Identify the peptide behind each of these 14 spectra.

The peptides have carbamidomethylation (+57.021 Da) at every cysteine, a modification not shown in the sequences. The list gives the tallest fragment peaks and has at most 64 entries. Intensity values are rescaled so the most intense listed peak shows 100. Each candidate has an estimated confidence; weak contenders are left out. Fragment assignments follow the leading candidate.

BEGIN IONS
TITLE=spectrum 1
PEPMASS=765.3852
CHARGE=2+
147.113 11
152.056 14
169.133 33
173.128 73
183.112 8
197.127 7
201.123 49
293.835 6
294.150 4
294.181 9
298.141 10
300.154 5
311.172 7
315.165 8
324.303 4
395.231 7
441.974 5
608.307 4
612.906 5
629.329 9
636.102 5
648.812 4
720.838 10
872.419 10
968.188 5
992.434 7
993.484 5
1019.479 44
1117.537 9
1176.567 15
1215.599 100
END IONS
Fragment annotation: 147.113 = y1 +K, 294.181 = y2 +F, 395.231 = y3 +T, 629.329 = y5 +SF, 872.419 = y7 +NE, 1019.479 = y8 +F, 1215.599 = y10 +PV, 608.307 = y10++, 201.123 = b2 +SL, 315.165 = b3 +N, 183.112 = b2-H2O, 298.141 = b3-NH3, 1117.537 = b10-H2O, 173.128 = a2, 169.133 = internal PV-CO, 197.127 = internal PV, 311.172 = internal NPV
Best hit: SLNPVFNESFTFK, very strong
Calculated monoisotopic mass: 1528.7562 Da | Explained intensity: 81% | Cleavages seen: 8 of 12 | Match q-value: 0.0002

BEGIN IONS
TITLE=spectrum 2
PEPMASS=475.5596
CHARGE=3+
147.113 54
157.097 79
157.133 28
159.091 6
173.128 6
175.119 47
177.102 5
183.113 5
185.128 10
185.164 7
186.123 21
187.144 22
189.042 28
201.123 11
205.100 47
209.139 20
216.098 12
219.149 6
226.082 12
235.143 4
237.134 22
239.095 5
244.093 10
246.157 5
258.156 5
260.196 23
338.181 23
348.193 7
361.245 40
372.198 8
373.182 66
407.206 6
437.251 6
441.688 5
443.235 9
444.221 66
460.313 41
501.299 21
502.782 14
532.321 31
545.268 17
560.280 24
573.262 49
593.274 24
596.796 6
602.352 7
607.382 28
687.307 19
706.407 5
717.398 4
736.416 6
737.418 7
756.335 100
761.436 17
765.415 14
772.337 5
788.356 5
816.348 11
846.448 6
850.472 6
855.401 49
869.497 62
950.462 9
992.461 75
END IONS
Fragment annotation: 175.119 = y1 +R, 407.206 = y3 +MT, 593.274 = y5 +GE, 756.335 = y6 +Y, 855.401 = y7 +V, 992.461 = y8 +H, 596.796 = y10++ +TV, 258.156 = y2-H2O, 205.100 = a2, 338.181 = internal TVH, 437.251 = internal TVHV
Best hit: TMTVHVYGEMTR, very strong
Calculated monoisotopic mass: 1423.6588 Da | Explained intensity: 28% | Cleavages seen: 7 of 11 | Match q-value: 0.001

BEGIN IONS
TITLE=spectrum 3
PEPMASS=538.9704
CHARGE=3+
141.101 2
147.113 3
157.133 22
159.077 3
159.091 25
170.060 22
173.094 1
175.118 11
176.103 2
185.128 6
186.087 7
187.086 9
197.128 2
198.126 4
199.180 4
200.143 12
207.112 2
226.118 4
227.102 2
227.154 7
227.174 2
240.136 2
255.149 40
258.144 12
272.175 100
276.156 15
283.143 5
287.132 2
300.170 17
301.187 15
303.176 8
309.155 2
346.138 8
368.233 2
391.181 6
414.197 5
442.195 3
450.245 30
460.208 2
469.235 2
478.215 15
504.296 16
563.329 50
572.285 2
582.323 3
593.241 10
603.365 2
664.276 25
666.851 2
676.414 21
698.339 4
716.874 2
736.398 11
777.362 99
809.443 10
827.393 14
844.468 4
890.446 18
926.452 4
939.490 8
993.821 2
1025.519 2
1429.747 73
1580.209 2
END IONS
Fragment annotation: 175.118 = y1 +R, 303.176 = y2 +Q, 450.245 = y3 +F, 563.329 = y4 +L, 676.414 = y5 +I, 582.323 = b6, 939.490 = b10, 844.468 = y7-NH3, 736.398 = b8-H2O
Best hit: LPQTAAATGQILFQR, strong
Calculated monoisotopic mass: 1613.8889 Da | Explained intensity: 18% | Cleavages seen: 6 of 14 | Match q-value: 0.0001

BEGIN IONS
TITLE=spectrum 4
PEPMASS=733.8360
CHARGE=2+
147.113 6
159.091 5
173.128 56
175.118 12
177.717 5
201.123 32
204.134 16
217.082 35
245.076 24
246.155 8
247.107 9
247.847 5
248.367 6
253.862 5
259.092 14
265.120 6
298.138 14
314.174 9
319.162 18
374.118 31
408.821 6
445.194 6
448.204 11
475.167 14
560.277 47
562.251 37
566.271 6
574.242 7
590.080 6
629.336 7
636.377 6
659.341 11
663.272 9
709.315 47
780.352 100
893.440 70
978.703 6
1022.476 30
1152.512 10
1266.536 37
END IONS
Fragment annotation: 147.113 = y1 +K, 204.134 = y2 +G, 319.162 = y3 +D, 448.204 = y4 +E, 562.251 = y5 +N, 709.315 = y6 +F, 780.352 = y7 +A, 893.440 = y8 +L, 1022.476 = y9 +E, 1266.536 = y11 +DE, 201.123 = b2 +VT, 445.194 = b4 +DE, 574.242 = b5 +E, 298.138 = b3-H2O, 173.128 = a2, 217.082 = internal TD, 245.076 = internal DE, 259.092 = internal EE, 374.118 = internal DEE, 475.167 = internal TDEE
Best hit: VTDEELAFNEDGK, very strong
Calculated monoisotopic mass: 1465.6573 Da | Explained intensity: 77% | Cleavages seen: 10 of 12 | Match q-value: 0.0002

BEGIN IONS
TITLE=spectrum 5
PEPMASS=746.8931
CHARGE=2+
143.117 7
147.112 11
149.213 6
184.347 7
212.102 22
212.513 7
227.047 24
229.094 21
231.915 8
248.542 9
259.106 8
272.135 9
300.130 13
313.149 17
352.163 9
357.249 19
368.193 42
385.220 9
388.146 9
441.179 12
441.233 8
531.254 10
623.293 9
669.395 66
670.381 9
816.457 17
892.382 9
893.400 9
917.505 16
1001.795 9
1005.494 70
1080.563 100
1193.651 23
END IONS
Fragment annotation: 147.112 = y1 +K, 357.249 = y3 +PI, 669.395 = y6 +PNT, 816.457 = y7 +F, 917.505 = y8 +T, 1080.563 = y9 +Y, 1193.651 = y10 +L, 229.094 = b3 +GGN, 300.130 = b4 +A, 272.135 = a4, 212.102 = internal PN, 313.149 = internal PNT
Best hit: GGNALYTFPNTPIK, very strong
Calculated monoisotopic mass: 1491.7722 Da | Explained intensity: 54% | Cleavages seen: 8 of 13 | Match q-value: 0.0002

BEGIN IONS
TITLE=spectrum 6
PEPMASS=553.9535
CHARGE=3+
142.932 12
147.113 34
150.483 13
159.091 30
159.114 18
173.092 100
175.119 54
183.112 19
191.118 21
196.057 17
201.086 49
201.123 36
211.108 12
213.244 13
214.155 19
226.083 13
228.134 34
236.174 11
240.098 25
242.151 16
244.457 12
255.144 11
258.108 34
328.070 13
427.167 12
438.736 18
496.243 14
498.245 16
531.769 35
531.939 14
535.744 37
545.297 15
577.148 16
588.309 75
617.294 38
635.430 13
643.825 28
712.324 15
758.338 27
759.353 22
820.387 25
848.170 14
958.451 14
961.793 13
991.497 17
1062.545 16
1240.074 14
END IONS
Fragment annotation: 147.113 = y1 +K, 438.736 = y7++, 991.497 = y8 +D, 496.243 = y8++, 1062.545 = y9 +A, 531.769 = y9++, 588.309 = y10++ +L, 228.134 = b2 +LN, 643.825 = y11-NH3++, 211.108 = b2-NH3
Best hit: LNEQLADTNNRPFK, strong
Calculated monoisotopic mass: 1658.8376 Da | Explained intensity: 25% | Cleavages seen: 6 of 13 | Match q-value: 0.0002

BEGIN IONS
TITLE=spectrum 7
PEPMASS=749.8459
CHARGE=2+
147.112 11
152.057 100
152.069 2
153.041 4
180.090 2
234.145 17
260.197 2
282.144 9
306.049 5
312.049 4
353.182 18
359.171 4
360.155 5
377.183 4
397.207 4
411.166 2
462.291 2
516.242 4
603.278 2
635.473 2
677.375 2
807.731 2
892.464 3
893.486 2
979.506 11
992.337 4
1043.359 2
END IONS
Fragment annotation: 147.112 = y1 +K, 260.197 = y2 +I, 462.291 = y4 +TT, 677.375 = y6 +SQ, 892.464 = y8 +TN, 979.506 = y9 +S, 360.155 = b3 +[Gln->pyro-Glu]-QFT
Best hit: [Gln->pyro-Glu]-QFTCSTNSQTTIK, very strong
Calculated monoisotopic mass: 1497.6770 Da | Explained intensity: 16% | Cleavages seen: 7 of 12 | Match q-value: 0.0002

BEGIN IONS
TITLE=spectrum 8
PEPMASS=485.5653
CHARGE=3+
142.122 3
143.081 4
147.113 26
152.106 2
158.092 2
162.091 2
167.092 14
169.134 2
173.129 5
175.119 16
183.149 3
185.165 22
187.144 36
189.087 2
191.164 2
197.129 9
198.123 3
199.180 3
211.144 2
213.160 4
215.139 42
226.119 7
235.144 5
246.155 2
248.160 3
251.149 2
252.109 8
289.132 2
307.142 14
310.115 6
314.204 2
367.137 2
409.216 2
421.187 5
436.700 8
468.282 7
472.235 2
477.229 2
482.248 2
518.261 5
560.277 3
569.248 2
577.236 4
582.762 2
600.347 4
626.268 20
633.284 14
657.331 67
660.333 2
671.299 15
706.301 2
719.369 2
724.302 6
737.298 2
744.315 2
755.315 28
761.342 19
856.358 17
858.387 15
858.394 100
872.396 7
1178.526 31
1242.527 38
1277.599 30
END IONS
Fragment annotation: 147.113 = y1 +K, 307.142 = y2 +C, 1242.527 = y9, 671.299 = y10++ +V, 213.160 = b2 +IV, 289.132 = y2-H2O, 1178.526 = y9-CH4SO, 1277.599 = y10-CH4SO, 185.165 = a2
Best hit: IVLRM[Oxidation]ECTECK, strong
Calculated monoisotopic mass: 1453.6727 Da | Explained intensity: 25% | Cleavages seen: 4 of 10 | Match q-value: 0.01

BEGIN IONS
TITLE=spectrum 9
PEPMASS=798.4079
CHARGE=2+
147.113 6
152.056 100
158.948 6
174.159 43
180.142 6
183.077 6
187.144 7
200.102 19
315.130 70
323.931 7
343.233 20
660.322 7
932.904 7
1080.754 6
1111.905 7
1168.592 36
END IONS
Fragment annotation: 147.113 = y1 +K, 343.233 = y3 +PV, 1168.592 = y10, 200.102 = b2 +AQ, 315.130 = b3 +D, 183.077 = b2-NH3
Best hit: AQDLPEDWNALPVK, strong
Calculated monoisotopic mass: 1594.7991 Da | Explained intensity: 44% | Cleavages seen: 5 of 13 | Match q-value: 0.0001

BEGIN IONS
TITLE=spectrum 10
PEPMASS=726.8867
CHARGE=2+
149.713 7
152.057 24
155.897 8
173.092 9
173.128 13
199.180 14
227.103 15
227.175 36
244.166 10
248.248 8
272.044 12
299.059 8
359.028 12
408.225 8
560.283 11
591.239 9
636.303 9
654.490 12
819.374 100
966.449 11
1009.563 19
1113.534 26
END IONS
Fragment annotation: 819.374 = y7, 966.449 = y8 +F, 1113.534 = y9 +F, 227.175 = b2 +IL, 199.180 = a2
Best hit: ILIFFPSCNSVR, strong
Calculated monoisotopic mass: 1451.7595 Da | Explained intensity: 49% | Cleavages seen: 4 of 11 | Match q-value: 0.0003

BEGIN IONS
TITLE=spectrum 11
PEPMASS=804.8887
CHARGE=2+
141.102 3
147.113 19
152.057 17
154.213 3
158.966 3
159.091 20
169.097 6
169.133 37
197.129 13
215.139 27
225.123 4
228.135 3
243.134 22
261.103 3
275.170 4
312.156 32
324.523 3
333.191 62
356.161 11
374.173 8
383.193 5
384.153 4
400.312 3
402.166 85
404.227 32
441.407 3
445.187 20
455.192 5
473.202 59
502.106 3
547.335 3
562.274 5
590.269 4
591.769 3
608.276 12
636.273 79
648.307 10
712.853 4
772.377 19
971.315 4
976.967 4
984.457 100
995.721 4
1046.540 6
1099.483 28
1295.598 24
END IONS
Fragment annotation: 772.377 = y5, 984.457 = y7 +PD, 1099.483 = y8 +D, 1295.598 = y10 +PV, 648.307 = y10++, 243.134 = b2 +EL, 225.123 = b2-H2O, 215.139 = a2, 312.156 = internal PVD, 383.193 = internal APVD, 159.091 = immonium W
Best hit: ELAPVDPDWFYTR, strong
Calculated monoisotopic mass: 1607.7620 Da | Explained intensity: 35% | Cleavages seen: 5 of 12 | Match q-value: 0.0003

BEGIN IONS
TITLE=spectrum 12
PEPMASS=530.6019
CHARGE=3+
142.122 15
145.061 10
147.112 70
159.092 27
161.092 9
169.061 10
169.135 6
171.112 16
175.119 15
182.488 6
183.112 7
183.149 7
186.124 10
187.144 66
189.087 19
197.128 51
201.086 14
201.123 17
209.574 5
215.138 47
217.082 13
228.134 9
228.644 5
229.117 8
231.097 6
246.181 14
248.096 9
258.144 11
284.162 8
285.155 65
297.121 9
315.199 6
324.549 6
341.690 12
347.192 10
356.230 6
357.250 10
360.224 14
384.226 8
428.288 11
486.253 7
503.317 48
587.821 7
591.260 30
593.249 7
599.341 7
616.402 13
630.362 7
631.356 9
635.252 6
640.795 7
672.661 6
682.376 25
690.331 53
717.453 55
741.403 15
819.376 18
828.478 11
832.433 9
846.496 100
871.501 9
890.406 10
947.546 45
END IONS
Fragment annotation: 147.112 = y1 +K, 347.192 = y3 +AE, 591.260 = y5 +ED, 690.331 = y6 +V, 819.376 = y7 +E, 890.406 = y8 +A, 486.253 = b4, 599.341 = b5 +I, 258.144 = y2-H2O, 682.376 = b6-H2O, 341.690 = b6-H2O++
Best hit: KIDEITAEVEDAEK, very strong
Calculated monoisotopic mass: 1588.7832 Da | Explained intensity: 22% | Cleavages seen: 8 of 13 | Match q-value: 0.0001

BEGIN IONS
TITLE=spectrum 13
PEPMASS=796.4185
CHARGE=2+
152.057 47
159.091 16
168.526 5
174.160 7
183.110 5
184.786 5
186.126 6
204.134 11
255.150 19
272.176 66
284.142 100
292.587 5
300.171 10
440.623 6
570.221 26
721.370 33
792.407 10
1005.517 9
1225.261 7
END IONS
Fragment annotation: 204.134 = y2 +GK, 721.370 = y6, 792.407 = y7 +A, 1005.517 = y9 +NV, 300.171 = b2 +WI, 186.126 = y2-H2O, 272.176 = a2, 159.091 = immonium W
Best hit: WISSINVAPCFIGK, strong
Calculated monoisotopic mass: 1590.8228 Da | Explained intensity: 41% | Cleavages seen: 5 of 13 | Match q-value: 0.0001

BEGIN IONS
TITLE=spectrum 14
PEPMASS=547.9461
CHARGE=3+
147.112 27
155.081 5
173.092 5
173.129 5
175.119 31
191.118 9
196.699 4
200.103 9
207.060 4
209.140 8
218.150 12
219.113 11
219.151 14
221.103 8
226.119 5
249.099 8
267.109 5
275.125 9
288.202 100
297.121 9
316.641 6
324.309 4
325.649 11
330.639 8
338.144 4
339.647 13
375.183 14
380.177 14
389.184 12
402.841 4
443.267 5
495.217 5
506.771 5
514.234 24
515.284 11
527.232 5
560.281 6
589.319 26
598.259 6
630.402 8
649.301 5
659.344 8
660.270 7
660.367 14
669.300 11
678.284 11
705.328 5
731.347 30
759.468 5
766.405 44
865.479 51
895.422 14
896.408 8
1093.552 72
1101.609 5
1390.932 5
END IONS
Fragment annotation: 175.119 = y1 +R, 288.202 = y2 +L, 766.405 = y6, 865.479 = y7 +V, 1101.609 = y9 +HV, 267.109 = b2 +EH, 678.284 = b5 +HHH, 339.647 = b5++, 389.184 = b6++ +V, 249.099 = b2-H2O, 660.270 = b5-H2O, 330.639 = b5-H2O++, 380.177 = b6-H2O++
Best hit: EHHHHVVSLYDLR, very strong
Calculated monoisotopic mass: 1640.8172 Da | Explained intensity: 40% | Cleavages seen: 7 of 12 | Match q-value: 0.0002

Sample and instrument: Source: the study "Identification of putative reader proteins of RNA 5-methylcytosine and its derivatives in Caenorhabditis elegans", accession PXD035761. Species: Caenorhabditis elegans. Digest: trypsin. The instrument in this experiment was Q Exactive. Multiply charged fragments may be listed at their singly charged m/z, since the data were charge-deconvoluted.